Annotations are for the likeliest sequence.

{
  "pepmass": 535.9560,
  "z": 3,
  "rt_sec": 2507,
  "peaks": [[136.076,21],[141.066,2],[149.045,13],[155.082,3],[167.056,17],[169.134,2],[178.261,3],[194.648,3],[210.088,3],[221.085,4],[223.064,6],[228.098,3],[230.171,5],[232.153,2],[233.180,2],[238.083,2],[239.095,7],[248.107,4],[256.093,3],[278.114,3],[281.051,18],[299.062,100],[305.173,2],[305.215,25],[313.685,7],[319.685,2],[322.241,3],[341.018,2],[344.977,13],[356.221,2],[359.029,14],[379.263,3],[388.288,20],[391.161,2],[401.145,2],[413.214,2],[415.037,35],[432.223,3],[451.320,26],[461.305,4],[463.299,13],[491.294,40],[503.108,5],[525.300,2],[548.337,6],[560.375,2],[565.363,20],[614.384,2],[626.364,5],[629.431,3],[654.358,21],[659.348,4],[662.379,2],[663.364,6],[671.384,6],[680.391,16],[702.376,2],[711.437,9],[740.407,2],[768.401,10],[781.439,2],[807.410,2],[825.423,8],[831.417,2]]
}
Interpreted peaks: {"y1": 451.32, "y2": 565.36, "y3": 680.39, "y4": 781.44, "b1": 491.29, "b2": 654.36, "b3": 768.40, "b4": 825.42, "y2-NH3": 548.34, "y3-H2O": 662.38, "y3-NH3": 663.36, "b4-H2O": 807.41, "a1": 463.30, "a2": 626.36, "a3": 740.41, "Y immonium": 136.08, "intact tag": 305.22}
Suggested sequence: [TMTpro]-WYNGTDNK[TMTpro]
Assignment confidence: confident
Modified residues: a TMTpro tag on the N-terminus and a TMTpro tag on K8
Precursor mass error: +1.1 ppm
Matched intensity: 39%
Bond coverage: 7 of 7
Protein: Aspartate aminotransferase, cytoplasmic (Got1, P05201)
Neutral mass: 1604.846 Da
Order not fixed by the main ion series: none

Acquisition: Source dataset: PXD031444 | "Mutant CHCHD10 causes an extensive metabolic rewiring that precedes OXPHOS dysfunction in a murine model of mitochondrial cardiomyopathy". Origin (species): Mus musculus. Experimental condition: material: heart. Digestion of the proteins employed trypsin. Fragmentation was carried out by HCD, with Orbitrap Fusion Lumos as the instrument.